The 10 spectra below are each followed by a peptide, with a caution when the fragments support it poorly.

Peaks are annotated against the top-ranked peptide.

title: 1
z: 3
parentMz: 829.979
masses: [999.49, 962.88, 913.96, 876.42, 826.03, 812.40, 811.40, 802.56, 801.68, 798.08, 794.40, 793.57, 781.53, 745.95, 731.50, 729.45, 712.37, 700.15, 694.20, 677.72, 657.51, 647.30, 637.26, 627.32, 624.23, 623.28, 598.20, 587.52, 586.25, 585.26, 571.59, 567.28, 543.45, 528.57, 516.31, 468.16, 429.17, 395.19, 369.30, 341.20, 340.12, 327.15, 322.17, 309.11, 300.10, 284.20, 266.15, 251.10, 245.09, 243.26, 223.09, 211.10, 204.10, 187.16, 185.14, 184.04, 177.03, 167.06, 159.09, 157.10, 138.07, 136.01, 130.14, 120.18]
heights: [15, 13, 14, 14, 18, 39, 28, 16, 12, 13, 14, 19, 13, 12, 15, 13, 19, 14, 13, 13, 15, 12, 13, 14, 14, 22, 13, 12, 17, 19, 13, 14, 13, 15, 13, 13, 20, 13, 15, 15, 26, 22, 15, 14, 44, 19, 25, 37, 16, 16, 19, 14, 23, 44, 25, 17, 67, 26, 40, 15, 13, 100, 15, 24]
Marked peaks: no assignments
Peptide: no confident match

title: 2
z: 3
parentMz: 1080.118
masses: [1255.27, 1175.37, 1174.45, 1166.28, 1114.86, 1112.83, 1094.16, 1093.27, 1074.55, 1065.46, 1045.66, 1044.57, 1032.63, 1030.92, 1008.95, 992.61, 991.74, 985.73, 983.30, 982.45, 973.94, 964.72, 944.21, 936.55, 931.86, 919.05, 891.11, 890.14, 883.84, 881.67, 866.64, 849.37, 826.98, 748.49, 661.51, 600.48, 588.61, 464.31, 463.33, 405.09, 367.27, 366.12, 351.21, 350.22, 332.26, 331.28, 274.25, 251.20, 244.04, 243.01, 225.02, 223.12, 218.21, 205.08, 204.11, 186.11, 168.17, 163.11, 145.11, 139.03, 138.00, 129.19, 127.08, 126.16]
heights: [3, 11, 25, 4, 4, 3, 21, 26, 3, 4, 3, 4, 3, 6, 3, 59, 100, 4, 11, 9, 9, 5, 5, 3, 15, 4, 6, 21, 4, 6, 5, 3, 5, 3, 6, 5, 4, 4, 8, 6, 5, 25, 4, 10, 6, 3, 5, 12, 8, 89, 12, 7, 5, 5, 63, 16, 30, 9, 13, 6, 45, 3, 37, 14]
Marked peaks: no assignments
Peptide: no peptide assigned

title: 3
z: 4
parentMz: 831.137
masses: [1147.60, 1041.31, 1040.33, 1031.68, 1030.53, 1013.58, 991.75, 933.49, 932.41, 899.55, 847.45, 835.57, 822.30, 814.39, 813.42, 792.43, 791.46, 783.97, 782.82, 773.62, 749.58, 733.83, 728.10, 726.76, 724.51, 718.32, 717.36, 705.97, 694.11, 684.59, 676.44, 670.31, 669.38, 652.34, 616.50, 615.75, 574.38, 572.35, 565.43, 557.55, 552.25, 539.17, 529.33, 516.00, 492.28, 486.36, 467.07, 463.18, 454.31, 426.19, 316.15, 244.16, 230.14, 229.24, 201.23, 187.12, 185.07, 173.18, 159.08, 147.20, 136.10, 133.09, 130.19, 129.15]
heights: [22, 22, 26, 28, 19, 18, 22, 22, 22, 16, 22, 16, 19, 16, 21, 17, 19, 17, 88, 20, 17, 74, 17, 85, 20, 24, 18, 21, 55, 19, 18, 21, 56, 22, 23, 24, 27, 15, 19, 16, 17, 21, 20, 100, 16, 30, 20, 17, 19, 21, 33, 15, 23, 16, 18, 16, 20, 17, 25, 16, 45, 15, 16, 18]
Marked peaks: y6 572.35, y7 +P 669.38, y9 +PS(+79.97) 933.49, y21+++ 694.11, y22+++ +P 726.76, b2 +WE 316.15, b3 +F 463.18, y2-H2O 244.16, y7-NH3 652.34, y9-H3PO4 835.57, y10-H3PO4 932.41, y10++ or b8++ 516.00, y21-H3PO4++ or y20++ 991.75, y10 or b8 1030.53, immonium Y 136.10, immonium W 159.08, y7 M+1 670.31
Peptide: WEFFYGSLDPPSSGAKPPEQAPPS(+79.97)PPGVGSR
Confidence: strong, 85%

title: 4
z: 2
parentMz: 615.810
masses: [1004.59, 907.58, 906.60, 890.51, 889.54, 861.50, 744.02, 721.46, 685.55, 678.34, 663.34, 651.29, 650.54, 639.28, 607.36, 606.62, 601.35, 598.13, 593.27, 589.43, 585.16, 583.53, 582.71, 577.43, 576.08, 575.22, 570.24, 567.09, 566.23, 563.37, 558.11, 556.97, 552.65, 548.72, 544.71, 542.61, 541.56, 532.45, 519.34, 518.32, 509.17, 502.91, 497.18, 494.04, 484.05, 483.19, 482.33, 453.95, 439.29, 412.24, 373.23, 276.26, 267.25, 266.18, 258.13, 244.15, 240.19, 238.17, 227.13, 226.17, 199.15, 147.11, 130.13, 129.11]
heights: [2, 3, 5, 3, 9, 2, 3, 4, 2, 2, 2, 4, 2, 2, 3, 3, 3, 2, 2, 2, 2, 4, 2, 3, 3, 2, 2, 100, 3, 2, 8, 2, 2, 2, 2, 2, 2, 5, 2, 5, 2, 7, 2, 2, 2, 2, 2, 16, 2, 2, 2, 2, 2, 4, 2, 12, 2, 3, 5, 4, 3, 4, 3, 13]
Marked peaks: y1 +K 147.11, y3 +LI 373.23, b2 +KD 244.15, y1-H2O 129.11, y9-H3PO4 889.54, y10-H3PO4 1004.59, b2-H2O 226.17, b2-NH3 227.13, parent-H3PO4++ 567.09, y9-H3PO4 M+1 890.51
Peptide: KDGGYAS(+79.97)VLIK
Confidence: very strong, 99%

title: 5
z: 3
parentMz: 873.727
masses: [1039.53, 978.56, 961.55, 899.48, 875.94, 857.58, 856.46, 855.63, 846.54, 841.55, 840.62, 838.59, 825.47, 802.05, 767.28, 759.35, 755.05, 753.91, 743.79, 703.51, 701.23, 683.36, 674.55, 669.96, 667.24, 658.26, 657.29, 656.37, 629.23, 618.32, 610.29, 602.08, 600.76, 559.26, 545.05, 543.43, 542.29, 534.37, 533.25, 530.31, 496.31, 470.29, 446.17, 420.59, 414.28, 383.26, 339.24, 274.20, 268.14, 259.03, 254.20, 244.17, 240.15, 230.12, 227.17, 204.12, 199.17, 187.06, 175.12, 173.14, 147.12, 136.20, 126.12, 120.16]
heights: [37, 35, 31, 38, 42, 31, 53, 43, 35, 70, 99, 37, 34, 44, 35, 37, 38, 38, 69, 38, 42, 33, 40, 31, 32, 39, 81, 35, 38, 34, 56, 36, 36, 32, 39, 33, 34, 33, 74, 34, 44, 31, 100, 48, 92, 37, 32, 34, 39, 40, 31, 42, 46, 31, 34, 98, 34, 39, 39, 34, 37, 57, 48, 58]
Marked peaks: y1 +K 147.12, y4 +PTT 446.17, y5 +S 533.25, y8 +PPL 840.62, b2 +TP 199.17, b3-H3PO4 268.14, y5 M+1 534.37
Peptide: TPS(+79.97)PLVLEGTIEQS(+79.97)S(+79.97)PPLSPTTK
Confidence: weak, 50%
Not ruled out: T(+79.97)PS(+79.97)PLVLEGTIEQSS(+79.97)PPLSPTTK (very weak, 10%); TPS(+79.97)PLVLEGT(+79.97)IEQSS(+79.97)PPLSPTTK (very weak, 5%); TPSPLVLEGT(+79.97)IEQS(+79.97)S(+79.97)PPLSPTTK (very weak, 5%)
These differ only in where the modification sits.

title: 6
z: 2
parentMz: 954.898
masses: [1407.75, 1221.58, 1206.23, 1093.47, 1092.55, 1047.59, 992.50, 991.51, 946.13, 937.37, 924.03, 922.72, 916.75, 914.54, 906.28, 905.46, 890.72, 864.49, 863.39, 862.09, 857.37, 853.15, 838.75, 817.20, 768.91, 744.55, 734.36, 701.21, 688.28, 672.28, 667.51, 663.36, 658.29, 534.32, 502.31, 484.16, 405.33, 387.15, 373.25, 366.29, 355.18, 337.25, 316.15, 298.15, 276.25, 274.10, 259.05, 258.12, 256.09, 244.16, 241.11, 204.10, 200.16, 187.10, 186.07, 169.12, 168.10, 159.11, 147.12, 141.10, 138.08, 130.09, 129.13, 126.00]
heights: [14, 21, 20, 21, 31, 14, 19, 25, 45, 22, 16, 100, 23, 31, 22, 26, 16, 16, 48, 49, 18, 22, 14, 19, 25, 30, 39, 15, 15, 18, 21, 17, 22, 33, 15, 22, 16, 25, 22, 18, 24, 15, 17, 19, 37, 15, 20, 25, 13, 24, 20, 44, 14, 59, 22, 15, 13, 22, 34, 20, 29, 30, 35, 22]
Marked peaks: y1 +K 147.12, y2 +E 276.25, b2 +EK 258.12, b3 +P 355.18, b4 +E 484.16, b6 +TS 672.28, y1-H2O 129.13, y6-H2O 658.29, b2-NH3 241.11, b3-H2O 337.25, parent-H2O++ 946.13
Peptide: EKPETST(+79.97)ENHGDDLEK
Confidence: weak, 40%
Not ruled out: EKPETS(+79.97)TENHGDDLEK (very weak, 15%); EKPET(+79.97)STENHGDDLEK (very weak, 10%); EEEKDKGDEEEEGEEK (very weak, 10%)

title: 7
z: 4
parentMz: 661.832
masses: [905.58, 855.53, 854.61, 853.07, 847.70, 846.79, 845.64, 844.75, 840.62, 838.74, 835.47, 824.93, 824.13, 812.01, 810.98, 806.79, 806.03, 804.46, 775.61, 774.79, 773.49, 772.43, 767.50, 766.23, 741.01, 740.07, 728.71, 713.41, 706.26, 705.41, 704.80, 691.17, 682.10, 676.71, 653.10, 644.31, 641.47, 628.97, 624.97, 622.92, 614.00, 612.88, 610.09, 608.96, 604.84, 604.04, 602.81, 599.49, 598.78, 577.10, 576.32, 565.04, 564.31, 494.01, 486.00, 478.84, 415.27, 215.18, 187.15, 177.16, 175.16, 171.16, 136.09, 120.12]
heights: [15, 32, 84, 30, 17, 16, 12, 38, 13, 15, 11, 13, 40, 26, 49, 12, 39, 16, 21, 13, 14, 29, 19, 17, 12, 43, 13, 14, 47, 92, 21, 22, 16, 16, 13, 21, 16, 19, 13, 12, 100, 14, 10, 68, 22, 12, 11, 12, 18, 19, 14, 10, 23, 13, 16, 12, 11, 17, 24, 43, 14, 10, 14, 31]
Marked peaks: y1 +R 175.16, y5 644.31, y12++ 740.07, y13++ +A 775.61, y14++ +P 824.13, y15++ +Y 905.58, y20+++ 810.98, y21+++ +T 844.75, b2 +LT 215.18, b7 835.47, a2 187.15, y11++ or y12-H3PO4++ 691.17, immonium Y 136.09
Peptide: LTIQEHLYPAPSS(+79.97)PEKEQLLDR
Confidence: strong, 95%
Not ruled out: LTIQEHLYPAPS(+79.97)SPEKEQLLDR (very weak, 5%)
These differ only in where the modification sits.

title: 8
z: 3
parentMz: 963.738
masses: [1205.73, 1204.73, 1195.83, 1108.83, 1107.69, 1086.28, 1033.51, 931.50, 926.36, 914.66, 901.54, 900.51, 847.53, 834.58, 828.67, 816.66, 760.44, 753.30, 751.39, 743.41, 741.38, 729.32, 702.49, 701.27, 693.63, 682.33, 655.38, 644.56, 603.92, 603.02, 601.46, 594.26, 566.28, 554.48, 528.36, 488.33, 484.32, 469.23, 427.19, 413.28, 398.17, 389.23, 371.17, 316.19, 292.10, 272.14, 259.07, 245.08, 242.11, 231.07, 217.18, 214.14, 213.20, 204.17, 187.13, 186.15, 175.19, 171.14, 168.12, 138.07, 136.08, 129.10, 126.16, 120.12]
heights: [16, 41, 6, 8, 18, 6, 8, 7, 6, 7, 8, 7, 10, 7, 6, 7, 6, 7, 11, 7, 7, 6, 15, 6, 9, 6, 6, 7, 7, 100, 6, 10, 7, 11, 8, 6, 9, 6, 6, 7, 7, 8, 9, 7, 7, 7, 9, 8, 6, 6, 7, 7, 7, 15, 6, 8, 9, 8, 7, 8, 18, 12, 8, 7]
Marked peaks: y1 +R 175.19, y3 +LT 389.23, y6 +ELE 760.44, y7 +S 847.53, y9 +PY 1107.69, y9++ 554.48, y10 +P 1204.73, y10++ 603.02, b2 +AG 129.10, b7 741.38, b13++ 693.63, b14++ +D 751.39, b5-H3PO4 413.28, b6-H3PO4 528.36, b9-H3PO4 900.51, b14-H3PO4++ 702.49, b7++ or y3-H2O 371.17, immonium Y 136.08, y9 M+1 1108.83, y10 M+1 1205.73
Peptide: AGS(+79.97)SQDDQEDASDDALPPYSELELTR
Confidence: weak, 45%
Not ruled out: AGSS(+79.97)QDDQEDASDDALPPYSELELTR (weak, 40%); AGSSQDDQEDAS(+79.97)DDALPPYSELELTR (very weak, 15%)
These differ only in where the modification sits.

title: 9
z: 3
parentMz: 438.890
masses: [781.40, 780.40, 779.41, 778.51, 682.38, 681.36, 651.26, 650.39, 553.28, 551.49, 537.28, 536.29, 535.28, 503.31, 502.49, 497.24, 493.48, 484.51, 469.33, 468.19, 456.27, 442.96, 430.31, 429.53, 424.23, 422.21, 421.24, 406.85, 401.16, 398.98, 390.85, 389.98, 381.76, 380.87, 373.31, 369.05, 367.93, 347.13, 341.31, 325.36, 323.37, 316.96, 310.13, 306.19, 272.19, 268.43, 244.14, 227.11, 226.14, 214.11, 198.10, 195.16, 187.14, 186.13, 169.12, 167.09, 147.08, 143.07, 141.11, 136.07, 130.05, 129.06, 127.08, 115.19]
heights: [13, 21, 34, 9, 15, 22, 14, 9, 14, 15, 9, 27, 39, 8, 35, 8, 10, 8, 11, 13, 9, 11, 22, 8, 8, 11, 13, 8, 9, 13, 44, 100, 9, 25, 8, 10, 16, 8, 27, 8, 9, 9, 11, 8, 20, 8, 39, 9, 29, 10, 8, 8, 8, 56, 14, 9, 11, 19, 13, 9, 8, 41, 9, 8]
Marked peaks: y1 +K 147.08, y4 +PHS 468.19, y9++ 551.49, b2 +NV 214.11, y1-H2O 129.06, y6-H3PO4 650.39, y7-H3PO4 778.51, y7-H3PO4++ 389.98, b4-H2O 421.24, a2 186.13, b7++ or b8-H3PO4++ 424.23, y9-H3PO4++ or y8++ 502.49
Peptide: NVPQKLS(+79.97)PHSK
Confidence: very strong, 98%

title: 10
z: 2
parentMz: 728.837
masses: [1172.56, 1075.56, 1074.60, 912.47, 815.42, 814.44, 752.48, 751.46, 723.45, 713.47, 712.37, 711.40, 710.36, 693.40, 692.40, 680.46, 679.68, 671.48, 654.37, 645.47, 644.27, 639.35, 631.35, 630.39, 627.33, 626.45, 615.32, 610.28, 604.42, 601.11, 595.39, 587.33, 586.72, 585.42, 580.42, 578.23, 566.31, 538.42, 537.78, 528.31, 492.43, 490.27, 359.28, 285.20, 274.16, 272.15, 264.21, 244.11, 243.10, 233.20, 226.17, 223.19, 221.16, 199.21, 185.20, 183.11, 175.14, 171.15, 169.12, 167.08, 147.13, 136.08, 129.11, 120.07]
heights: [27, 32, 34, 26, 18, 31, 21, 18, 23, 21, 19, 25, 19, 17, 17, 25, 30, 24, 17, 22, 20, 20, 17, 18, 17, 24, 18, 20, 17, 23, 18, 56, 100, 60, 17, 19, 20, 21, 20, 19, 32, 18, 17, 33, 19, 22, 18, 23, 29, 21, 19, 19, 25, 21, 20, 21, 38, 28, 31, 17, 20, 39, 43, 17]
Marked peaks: y1 +R 175.14, y2 +V 274.16, y5 +PTL 585.42, y6 +S(+79.97) 752.48, y7 +C(+57.02) 912.47, y8++ +Y 538.42, y9 +P 1172.56, y9++ 586.72, b2 +LG 171.15, b3 +N 285.20, y6-H3PO4 654.37, y7-H3PO4 814.44, y9-H3PO4 1074.60, b5-NH3 528.31, parent-H3PO4++ 679.68, immonium Y 136.08, y7-H3PO4 M+1 815.42
Peptide: LGNPYC(+57.02)S(+79.97)PTLVR
Confidence: very strong, 98%

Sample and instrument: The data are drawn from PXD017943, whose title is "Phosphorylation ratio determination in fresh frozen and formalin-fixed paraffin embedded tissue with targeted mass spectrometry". The sample comes from Homo sapiens. MS instrument: Orbitrap Fusion Lumos. Low-resolution MS/MS; allow 0.5 m/z on fragment masses.